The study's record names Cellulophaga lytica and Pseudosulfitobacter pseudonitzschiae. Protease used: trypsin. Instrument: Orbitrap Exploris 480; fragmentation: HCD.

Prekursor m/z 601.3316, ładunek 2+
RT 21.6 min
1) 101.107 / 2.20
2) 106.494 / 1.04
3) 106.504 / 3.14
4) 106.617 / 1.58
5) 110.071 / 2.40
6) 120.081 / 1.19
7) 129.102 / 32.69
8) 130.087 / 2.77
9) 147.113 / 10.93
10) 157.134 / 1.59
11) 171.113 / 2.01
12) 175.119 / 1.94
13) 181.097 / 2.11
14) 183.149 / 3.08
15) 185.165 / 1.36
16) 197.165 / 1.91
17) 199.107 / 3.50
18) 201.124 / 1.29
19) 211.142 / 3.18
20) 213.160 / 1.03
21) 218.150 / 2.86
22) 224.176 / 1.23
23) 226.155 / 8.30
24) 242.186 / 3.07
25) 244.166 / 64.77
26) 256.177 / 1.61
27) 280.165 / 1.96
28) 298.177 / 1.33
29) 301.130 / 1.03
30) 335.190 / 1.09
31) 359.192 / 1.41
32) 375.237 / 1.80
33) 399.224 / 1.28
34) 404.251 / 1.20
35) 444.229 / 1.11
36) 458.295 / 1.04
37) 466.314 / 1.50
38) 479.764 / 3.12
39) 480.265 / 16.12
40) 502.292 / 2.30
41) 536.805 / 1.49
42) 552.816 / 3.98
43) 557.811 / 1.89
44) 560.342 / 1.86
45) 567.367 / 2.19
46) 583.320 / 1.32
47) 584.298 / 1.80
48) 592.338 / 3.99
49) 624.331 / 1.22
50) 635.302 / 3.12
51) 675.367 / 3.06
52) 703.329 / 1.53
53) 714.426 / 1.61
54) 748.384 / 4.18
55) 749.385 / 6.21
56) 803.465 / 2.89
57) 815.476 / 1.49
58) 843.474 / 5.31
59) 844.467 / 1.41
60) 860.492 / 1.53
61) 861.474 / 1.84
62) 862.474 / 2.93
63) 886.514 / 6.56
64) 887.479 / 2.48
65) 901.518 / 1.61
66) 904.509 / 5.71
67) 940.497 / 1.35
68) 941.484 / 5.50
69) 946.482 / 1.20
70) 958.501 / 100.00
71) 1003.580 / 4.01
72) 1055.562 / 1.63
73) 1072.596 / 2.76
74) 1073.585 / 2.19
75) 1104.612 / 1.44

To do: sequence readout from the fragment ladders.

A neutral mass of 1200.649 Da follows from the precursor at m/z 601.3316 with charge 2+.

From a start of water plus a proton (19.018), the y ions read from the C-terminal end:
y1 147.113: +128.095 = K
y2 244.166: +97.053 = P
y3 359.192: +115.026 = D
y5 635.302: +276.110 = a gap consistent with E + F
y ion 946.482: +311.180 = a stretch of undetermined residues
Going from the last y ion to the whole peptide (MH+): 255.17 = a gap consistent with R + V

b ions: N-terminus first, starting mass one proton (1.007):
b2 256.177: +255.170 = a gap consistent with R + V
b4 466.314: +210.137 = a gap consistent with L/I + P
b5 567.367: +101.053 = T
b6 714.426: +147.059 = F
b7 843.474: +129.048 = E
b8 958.501: +115.027 = D
b9 1055.562: +97.061 = P
From the final b ion to the full peptide (MH+, water subtracted): 128.08 = K

Reading, N- to C-terminus: <255.170><210.137>TFEDPK (unresolved stretches are given as masses).

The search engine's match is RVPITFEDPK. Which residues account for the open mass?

RV accounts for the 255.170 gap (calc. 255.170).
PI accounts for the 210.137 gap (calc. 210.137).
The whole peptide comes to 1200.650 Da, against 1200.649 measured.

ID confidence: 0.99
Identified fragments: 147.113 = y1 | 244.166 = y2 | 359.192 = y3 | 635.302 = y5 | 946.482 = y8 | 256.177 = b2 | 466.314 = b4 | 567.367 = b5 | 714.426 = b6 | 843.474 = b7 | 958.501 = b8 | 1055.562 = b9 | 129.102 = y1-H2O | 130.087 = y1-NH3 | 226.155 = y2-H2O | 940.497 = b8-H2O | 941.484 = b8-NH3 | 815.476 = a7 | 183.149 = int(PI-CO) | 211.142 = int(PI) | 703.329 = int(PITFED) | 101.107 = imm K | 120.081 = imm F